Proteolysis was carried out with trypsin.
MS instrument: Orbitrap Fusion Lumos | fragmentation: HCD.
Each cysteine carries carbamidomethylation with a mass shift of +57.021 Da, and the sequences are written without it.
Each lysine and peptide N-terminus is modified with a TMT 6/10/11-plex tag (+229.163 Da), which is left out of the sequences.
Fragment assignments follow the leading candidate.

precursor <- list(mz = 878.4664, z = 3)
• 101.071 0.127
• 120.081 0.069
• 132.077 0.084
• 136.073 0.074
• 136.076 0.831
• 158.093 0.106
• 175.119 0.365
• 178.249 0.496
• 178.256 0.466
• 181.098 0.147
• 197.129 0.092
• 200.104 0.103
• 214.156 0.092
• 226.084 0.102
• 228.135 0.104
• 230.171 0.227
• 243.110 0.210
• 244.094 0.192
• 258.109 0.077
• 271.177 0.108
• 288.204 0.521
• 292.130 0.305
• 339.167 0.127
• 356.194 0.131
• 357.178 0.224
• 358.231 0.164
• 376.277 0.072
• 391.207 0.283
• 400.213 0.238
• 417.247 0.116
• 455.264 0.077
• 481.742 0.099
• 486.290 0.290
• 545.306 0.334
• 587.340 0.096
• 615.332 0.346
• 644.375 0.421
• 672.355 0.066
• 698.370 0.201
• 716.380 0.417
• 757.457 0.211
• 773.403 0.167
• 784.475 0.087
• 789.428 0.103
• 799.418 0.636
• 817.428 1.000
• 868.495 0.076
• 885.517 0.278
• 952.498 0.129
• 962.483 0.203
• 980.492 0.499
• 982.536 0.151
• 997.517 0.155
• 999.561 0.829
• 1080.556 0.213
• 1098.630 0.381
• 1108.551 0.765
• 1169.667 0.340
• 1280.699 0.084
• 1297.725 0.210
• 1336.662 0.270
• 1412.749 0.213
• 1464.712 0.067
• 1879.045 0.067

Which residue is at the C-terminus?
It is arginine (R).

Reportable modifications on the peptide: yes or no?
Nope.

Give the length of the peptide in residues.
Residues: 20.

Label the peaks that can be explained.
175.119 (y1 +R), 288.204 (y2 +L), 417.247 (y3 +E), 545.306 (y4 +Q), 644.375 (y5 +V), 757.457 (y6 +I), 885.517 (y7 +Q), 999.561 (y8 +N), 1098.630 (y9 +V), 1169.667 (y10 +A), 1297.725 (y11 +Q), 1412.749 (y12 +D), 358.231 (b1 +Q), 486.290 (b2 +Q), 615.332 (b3 +E), 716.380 (b4 +T), 817.428 (b5 +T), 980.492 (b6 +Y), 1108.551 (b7 +Q), 1336.662 (b9 +LD), 1464.712 (b10 +Q), 158.093 (y1-NH3), 271.177 (y2-NH3), 868.495 (y7-NH3), 982.536 (y8-NH3), 1280.699 (y11-NH3), 698.370 (b4-H2O), 799.418 (b5-H2O), 962.483 (b6-H2O), 587.340 (a3), 789.428 (a5), 952.498 (a6), 1080.556 (a7), 200.104 (internal QA), 228.135 (internal VQ), 243.110 (internal NQ), 244.094 (internal DQ), 258.109 (internal QE), 292.130 (internal YQ), 356.194 (internal NQI), 357.178 (internal QLD), 455.264 (internal VNQI), 101.071 (immonium Q), 136.076 (immonium Y), 230.171 (intact tag)

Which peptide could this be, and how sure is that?
1. QQETTYQLDQAVNQIVQELR (near certain, 99%)

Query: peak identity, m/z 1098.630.
That peak, m/z 1098.630, is y9: the last 9 residues (VNQIVQELR), charge 1+.

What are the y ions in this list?
y1, y2, y3, y4, y5, y6, y7, y8, y9, y10, y11 and y12.